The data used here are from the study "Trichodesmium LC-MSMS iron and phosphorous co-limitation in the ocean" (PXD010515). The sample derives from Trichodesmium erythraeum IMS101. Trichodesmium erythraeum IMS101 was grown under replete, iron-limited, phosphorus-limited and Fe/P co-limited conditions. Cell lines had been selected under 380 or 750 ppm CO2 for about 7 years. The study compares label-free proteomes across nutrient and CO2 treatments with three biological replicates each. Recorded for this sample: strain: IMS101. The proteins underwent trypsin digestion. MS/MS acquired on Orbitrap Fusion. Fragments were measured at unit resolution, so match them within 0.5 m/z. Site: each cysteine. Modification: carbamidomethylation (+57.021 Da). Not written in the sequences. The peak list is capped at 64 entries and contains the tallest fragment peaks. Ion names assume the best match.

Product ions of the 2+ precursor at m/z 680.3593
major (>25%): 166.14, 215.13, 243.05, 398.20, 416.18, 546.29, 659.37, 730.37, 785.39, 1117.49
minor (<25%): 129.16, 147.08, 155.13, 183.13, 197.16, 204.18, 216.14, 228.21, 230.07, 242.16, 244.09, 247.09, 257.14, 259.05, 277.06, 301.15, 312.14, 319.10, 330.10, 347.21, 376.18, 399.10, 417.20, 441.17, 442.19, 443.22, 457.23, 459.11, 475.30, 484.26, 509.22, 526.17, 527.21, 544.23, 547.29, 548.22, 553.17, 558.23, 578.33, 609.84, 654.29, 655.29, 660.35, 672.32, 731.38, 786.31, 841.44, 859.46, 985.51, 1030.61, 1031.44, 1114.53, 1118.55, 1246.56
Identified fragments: 147.08 = y1 | 347.21 = y3 | 475.30 = y4 | 546.29 = y5 | 659.37 = y6 | 730.37 = y7 | 859.46 = y8 | 1030.61 = y10 | 1117.49 = y11 | 1246.56 = y12 | 243.05 = b2 | 330.10 = b3 | 1114.53 = b11 | 129.16 = y1-H2O | 228.21 = y2-H2O | 457.23 = y4-H2O | 841.44 = y8-H2O | 312.14 = b3-H2O | 484.26 = b5-NH3 | 215.13 = a2 | 985.51 = a10 | 547.29 = y5 iso1 | 660.35 = y6 iso1 | 731.38 = y7 iso1 | 1031.44 = y10 iso1 | 1118.55 = y11 iso1
Call: LESGNEAIAQTVK, confident
PTMs: none
Molecular formula: C57H98N16O22
Intensity explained: 47%
Protein match: 3-methyl-2-oxobutanoate hydroxymethyltransferase (panB, Q10WG3)
Protein's organism: Trichodesmium erythraeum
Measured neutral mass: 1358.704 Da
Order not shown by the fragments: G4-N5